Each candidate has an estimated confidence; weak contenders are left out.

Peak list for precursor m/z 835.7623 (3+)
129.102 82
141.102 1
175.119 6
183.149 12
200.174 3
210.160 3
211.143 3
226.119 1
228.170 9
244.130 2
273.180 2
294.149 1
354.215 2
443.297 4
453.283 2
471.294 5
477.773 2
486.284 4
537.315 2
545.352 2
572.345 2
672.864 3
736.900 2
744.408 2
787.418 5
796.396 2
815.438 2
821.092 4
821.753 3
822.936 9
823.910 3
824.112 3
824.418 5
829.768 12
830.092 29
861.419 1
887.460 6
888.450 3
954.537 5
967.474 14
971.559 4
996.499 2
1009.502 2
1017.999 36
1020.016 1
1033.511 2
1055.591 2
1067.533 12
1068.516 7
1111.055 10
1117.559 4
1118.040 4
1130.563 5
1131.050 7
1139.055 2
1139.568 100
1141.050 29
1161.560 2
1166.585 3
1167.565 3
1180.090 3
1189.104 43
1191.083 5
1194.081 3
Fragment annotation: 175.12 y(1), 545.35 y(4), 273.18 y(4)²⁺, 971.56 y(8), 486.28 y(8)²⁺, 672.86 y(12)²⁺, 736.90 y(13)²⁺, 787.42 y(14)²⁺, 822.94 y(15)²⁺, 887.46 y(16)²⁺, 967.47 y(17)²⁺, 1018.00 y(18)²⁺, 1067.53 y(19)²⁺, 1111.06 y(20)²⁺, 1139.57 y(21)²⁺, 1189.10 y(22)²⁺, 228.17 b(2), 471.29 b(5), 572.35 b(6), 861.42 b(8), 1033.51 b(10), 1161.56 b(11), 744.41 y(6)-NH3, 954.54 y(8)-NH3, 477.77 y(8)-NH3²⁺, 1055.59 y(9)-NH3, 1009.50 y(18)-NH3²⁺, 1130.56 y(21)-H2O²⁺, 1131.05 y(21)-NH3²⁺, 1180.09 y(22)-H2O²⁺, 210.16 b(2)-H2O, 211.14 b(2)-NH3, 354.22 b(4)-H2O, 453.28 b(5)-H2O, 200.17 a(2), 443.30 a(5), 829.77 p-H2O³⁺, 830.09 p-NH3³⁺, 226.12 int VGS-H2O, 244.13 int VGS
Proposed peptide: KVGSVTC[Carbamidomethyl]EATQGSQTPLSETLRR [99%]
Modifications: carbamidomethylation on C7; Chemical formula: C102H177N33O38S; Calculated mass: 2504.2653 Da; Share of listed intensity explained: 67%; Bond coverage: 14 of 22; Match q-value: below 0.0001; Residues whose order the peaks leave open: G12-T15, P16-E19, T20-R22

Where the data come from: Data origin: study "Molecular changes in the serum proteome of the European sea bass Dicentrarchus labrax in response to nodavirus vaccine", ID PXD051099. Sample: Dicentrarchus labrax. Conditions of this sample: material: blood serum. Digest: trypsin. MS/MS acquired on Orbitrap Exploris 480.